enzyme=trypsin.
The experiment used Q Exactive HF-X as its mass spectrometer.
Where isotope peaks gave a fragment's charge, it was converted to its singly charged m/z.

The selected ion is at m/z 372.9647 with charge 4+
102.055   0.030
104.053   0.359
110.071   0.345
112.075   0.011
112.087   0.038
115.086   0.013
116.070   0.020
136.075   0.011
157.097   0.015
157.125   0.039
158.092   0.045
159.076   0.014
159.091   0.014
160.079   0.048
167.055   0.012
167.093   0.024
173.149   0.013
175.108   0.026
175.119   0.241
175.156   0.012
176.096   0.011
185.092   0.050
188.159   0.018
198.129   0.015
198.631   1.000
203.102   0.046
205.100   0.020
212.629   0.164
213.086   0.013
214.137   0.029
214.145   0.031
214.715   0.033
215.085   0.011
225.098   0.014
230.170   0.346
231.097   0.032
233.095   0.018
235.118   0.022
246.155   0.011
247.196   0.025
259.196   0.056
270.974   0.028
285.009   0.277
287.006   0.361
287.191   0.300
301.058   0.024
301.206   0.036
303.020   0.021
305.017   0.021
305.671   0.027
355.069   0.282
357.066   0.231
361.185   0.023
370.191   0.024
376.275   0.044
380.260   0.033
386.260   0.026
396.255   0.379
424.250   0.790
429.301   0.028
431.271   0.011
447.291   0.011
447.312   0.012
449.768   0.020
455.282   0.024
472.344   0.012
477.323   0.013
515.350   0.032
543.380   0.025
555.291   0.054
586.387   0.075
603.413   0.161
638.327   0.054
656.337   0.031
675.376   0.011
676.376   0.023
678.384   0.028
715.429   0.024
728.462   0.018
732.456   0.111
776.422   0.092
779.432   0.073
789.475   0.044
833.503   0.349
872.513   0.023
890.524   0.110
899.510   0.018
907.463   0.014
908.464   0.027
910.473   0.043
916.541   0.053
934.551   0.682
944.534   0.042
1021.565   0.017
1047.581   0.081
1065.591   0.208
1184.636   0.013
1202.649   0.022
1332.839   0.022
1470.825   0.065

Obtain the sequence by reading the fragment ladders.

The precursor sits at m/z 372.9647 with charge 4+, so the neutral mass is 1487.830 Da.

For the y series, read from the C-terminus and start from water plus a proton (19.018):
y1 175.119: +156.101 = R
y3 603.413: +428.294 = possibly A + K(+229.16)
y4 732.456: +129.043 = E
y5 833.503: +101.047 = T
y6 934.551: +101.048 = T
y7 1065.591: +131.040 = M
y8 1202.649: +137.058 = H
Remainder from the last y ion to MH+: 286.19 = G with the terminal +229.16

b series, N-terminal end first, starting from the mass of a proton (1.007):
b1 287.191: +286.184 = G with the terminal +229.16
b2 424.250: +137.059 = H
b3 555.291: +131.041 = M
b4 656.337: +101.046 = T

So far the sequence reads [+229.1629]-GHMTTE[gap 428.294]R, with masses in place of the unread parts.

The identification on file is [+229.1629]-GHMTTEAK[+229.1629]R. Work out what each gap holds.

- AK[+229.1629]: calculated 428.295, observed 428.294
Peptide mass: 1487.828 Da (calculated).

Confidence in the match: secure
Annotation: 102.055 immonium E, 104.053 immonium M, 110.071 immonium H, 112.087 immonium R-NH3, 158.092 y1-NH3, 175.108 internal TT-CO, 175.119 y1, 185.092 internal TT-H2O, 203.102 internal TT, 205.100 internal MT-CO, 212.629 b2^2+, 213.086 internal TE-H2O, 215.085 internal MT-H2O, 230.170 tag ion, 231.097 internal TE, 233.095 internal MT, 259.196 a1, 287.191 b1, 370.191 b5-H2O^2+, 396.255 a2, 424.250 b2, 429.301 internal AK[+229.1629], 515.350 y2-NH3, 555.291 b3, 586.387 y3-NH3, 603.413 y3, 638.327 b4-H2O, 656.337 b4, 715.429 y4-NH3, 732.456 y4, 833.503 y5, 916.541 y6-H2O, 934.551 y6, 1047.581 y7-H2O, 1065.591 y7, 1184.636 y8-H2O, 1202.649 y8